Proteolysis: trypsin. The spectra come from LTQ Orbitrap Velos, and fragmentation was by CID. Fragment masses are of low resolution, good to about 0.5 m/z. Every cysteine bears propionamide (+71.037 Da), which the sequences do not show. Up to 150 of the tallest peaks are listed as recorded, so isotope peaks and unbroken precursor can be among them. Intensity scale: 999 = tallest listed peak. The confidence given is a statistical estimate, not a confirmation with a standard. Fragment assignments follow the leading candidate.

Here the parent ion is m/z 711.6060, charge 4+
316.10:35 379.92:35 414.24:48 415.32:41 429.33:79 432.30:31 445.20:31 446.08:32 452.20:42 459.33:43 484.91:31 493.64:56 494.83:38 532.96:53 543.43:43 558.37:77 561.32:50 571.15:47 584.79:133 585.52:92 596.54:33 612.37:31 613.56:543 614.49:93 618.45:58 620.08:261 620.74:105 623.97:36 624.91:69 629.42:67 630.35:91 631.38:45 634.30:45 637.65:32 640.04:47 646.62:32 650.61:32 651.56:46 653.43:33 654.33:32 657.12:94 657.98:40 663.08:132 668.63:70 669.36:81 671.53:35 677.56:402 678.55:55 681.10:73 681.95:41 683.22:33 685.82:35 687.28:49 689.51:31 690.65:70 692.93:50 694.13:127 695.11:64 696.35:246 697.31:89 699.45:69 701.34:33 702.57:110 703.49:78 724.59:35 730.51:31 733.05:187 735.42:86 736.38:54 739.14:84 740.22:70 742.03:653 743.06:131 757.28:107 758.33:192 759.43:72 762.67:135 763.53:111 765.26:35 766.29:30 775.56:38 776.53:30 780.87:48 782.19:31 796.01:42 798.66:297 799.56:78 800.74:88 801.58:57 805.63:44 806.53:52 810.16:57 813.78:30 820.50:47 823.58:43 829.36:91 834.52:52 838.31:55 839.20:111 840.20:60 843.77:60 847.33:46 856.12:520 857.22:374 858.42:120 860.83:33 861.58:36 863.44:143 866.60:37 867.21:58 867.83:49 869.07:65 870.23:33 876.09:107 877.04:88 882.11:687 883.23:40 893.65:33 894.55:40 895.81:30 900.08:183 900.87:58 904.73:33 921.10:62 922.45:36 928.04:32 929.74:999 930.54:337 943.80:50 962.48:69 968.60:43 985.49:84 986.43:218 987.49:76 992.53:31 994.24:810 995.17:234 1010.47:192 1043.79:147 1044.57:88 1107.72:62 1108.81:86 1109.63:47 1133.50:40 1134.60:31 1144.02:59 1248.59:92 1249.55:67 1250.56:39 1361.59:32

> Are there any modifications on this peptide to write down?
Modifications to report: none.

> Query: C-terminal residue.
Lysine [K].

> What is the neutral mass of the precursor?
A neutral mass of 2842.395 Da follows from (m/z − 1.00728) × 4.

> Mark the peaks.
b3 = 316.10, b4 = 445.20, y4 = 459.33, y5 = 558.37, y11++ = 584.79, y12++ = 613.56, y17+++ = 620.08, y6 = 629.42, b6 = 630.35, b6 13C = 631.38, y18+++ = 663.08, y13++ = 677.56, y19+++ = 696.35, y14++ = 742.03, y7 = 757.28, b7 = 758.33, b7 13C = 759.43, y15++ = 798.66, y22+++ or b14-H2O++ = 800.74, b15-H2O++ or a8 = 829.36, y16++ = 856.12, y24+++ = 882.11, y17++ = 929.74, b9 = 986.43, b9 13C = 987.49, y18++ = 994.24, y19++ or b19++ = 1043.79, b10 = 1133.50, b10 13C = 1134.60, b11 = 1248.59, b11 13C = 1249.55, b12 = 1361.59

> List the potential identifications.
SLDEGQQVEFDIEQGPKGEQAVNVVK
ID confidence: 99%